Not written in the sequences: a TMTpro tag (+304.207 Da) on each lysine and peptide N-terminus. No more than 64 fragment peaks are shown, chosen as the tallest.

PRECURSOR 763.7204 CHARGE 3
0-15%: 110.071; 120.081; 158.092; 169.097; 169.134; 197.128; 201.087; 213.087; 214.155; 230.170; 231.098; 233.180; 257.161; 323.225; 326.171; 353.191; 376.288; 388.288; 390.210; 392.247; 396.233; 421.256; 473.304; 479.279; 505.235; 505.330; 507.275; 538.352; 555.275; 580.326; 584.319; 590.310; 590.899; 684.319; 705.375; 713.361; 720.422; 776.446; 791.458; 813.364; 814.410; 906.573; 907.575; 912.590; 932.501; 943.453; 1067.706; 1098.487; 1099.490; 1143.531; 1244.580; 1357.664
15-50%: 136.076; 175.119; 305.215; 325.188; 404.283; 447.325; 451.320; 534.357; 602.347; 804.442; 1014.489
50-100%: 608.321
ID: SSEPVQLTEAETEYFVR
Match probability: 0.99
Calculated mass: 2288.1497 Da | Share of listed intensity explained: 57% | Backbone bonds with an ion: 15 of 16 | Source protein: Coatomer subunit gamma-2 (COPG2, Q9UBF2) | Order taken from the database: F15-V16
Peak labels:
* 120.081 = immonium F
* 136.076 = immonium Y
* 158.092 = y1-NH3
* 169.134 = PV-CO internal
* 175.119 = y1
* 197.128 = PV internal
* 201.087 = EA internal
* 213.087 = TE-H2O internal
* 231.098 = TE internal
* 257.161 = y2-NH3
* 305.215 = cleaved tag
* 325.188 = PVQ internal
* 326.171 = EPV internal
* 392.247 = b1
* 421.256 = y3
* 479.279 = b2
* 580.326 = a3
* 584.319 = y4
* 590.310 = b3-H2O
* 608.321 = b3
* 705.375 = b4
* 713.361 = y5
* 776.446 = a5
* 804.442 = b5
* 814.410 = y6
* 932.501 = b6
* 943.453 = y7
* 1014.489 = y8
* 1143.531 = y9
* 1244.580 = y10
* 1357.664 = y11

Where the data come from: Taxon: Homo sapiens. Recorded for this sample: strain: LNCaP; material: nuclear lysate. The peptides result from digestion with trypsin. These are HCD spectra acquired on Orbitrap Exploris 480.